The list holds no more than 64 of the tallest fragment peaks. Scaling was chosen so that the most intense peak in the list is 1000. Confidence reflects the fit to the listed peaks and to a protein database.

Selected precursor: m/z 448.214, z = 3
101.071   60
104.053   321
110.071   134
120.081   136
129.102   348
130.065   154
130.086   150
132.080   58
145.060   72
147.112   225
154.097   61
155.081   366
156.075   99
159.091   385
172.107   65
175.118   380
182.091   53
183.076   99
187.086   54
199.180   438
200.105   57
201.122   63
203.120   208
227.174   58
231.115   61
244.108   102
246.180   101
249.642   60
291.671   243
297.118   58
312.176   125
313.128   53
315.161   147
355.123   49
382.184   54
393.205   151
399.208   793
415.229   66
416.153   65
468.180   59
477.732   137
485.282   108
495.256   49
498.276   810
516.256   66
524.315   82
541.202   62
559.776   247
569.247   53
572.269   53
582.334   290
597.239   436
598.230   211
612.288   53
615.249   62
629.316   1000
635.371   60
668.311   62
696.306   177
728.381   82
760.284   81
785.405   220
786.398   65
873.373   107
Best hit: QAN[Deamidated]GWGVMVSHR (99%)
Modifications: deamidation on N3
Protein: Alpha-enolase (ENO1, P06733)
Protein positions: 361-372
Neutral mass: 1341.620 Da
Marked peaks:
101.071   60 a1
104.053   321 immonium M
110.071   134 immonium H
120.081   136 none
129.102   348 none
130.065   154 none
130.086   150 none
132.080   58 none
145.060   72 none
147.112   225 none
154.097   61 none
155.081   366 none
156.075   99 none
159.091   385 immonium W
172.107   65 a2
175.118   380 y1
182.091   53 b2-H2O
183.076   99 b2-NH3
187.086   54 none
199.180   438 none
200.105   57 none
201.122   63 none
203.120   208 int. VM-CO
227.174   58 none
231.115   61 int. VM
244.108   102 int. GW
246.180   101 none
249.642   60 y4²⁺
291.671   243 none
297.118   58 b3-H2O
312.176   125 y2
313.128   53 none
315.161   147 y5²⁺
355.123   49 b4-NH3
382.184   54 y3-NH3
393.205   151 y7²⁺
399.208   793 y3
415.229   66 none
416.153   65 int. N[Deamidated]GWG
468.180   59 none
477.732   137 y8-NH3²⁺
485.282   108 none
495.256   49 none
498.276   810 y4
516.256   66 none
524.315   82 none
541.202   62 b5-NH3
559.776   247 none
569.247   53 none
572.269   53 y10²⁺
582.334   290 none
597.239   436 b6-H2O
598.230   211 none
612.288   53 y5-NH3
615.249   62 b6
629.316   1000 y5
635.371   60 none
668.311   62 none
696.306   177 b7-H2O
728.381   82 y6
760.284   81 none
785.405   220 y7
786.398   65 none
873.373   107 none

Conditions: The specimen is from Homo sapiens. HLA peptides isolated from glioblastoma cell lines with or without decitabine treatment; LC-MS/MS on Q Exactive instruments. Ion dissociation was performed by HCD.